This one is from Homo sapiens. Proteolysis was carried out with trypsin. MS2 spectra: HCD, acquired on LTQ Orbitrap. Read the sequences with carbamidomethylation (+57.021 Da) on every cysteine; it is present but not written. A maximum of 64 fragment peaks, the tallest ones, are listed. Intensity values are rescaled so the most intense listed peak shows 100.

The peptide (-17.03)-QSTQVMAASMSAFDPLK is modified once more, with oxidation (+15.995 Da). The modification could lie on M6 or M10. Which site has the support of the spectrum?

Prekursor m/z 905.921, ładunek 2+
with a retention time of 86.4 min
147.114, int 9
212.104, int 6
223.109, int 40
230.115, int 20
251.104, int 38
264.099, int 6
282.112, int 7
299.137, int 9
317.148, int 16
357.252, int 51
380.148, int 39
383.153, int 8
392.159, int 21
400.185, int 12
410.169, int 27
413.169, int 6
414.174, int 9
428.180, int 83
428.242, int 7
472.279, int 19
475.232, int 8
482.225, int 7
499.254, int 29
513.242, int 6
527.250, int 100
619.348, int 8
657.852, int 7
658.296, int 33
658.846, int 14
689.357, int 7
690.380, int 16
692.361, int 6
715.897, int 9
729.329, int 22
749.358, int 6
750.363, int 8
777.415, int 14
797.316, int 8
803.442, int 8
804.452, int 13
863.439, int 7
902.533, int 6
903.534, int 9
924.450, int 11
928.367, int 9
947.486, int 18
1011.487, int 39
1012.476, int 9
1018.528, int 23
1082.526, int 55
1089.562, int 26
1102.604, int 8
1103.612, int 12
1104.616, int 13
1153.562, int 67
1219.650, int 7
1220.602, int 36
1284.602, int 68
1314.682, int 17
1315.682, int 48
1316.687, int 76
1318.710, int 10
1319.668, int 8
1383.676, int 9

The position is M10, as in (-17.03)-QSTQVMAASM(+15.99)SAFDPLK. Localization to M10 is in line with y9 at 1011.487, y10 at 1082.526 and y11 at 1153.562; localization to M6 is not.

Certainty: 0.99
Fragment ions: 147.11 is y1, 212.10 is int TQ-H2O, 230.12 is int TQ, 282.11 is b3-H2O, 299.14 is int STQ-H2O, 317.15 is int STQ, 357.25 is y3, 400.19 is a4, 410.17 is b4-H2O, 428.18 is b4, 472.28 is y4, 499.25 is a5, 527.25 is b5, 619.35 is y5, 658.30 is b6, 690.38 is y6, 729.33 is b7, 777.42 is y7, 924.45 is y8, 947.49 is y9-CH4SO, 1011.49 is y9, 1018.53 is y10-CH4SO, 1082.53 is y10, 1089.56 is y11-CH4SO, 1153.56 is y11, 1220.60 is y12-CH4SO, 1284.60 is y12, 1319.67 is y13-CH4SO, 1383.68 is y13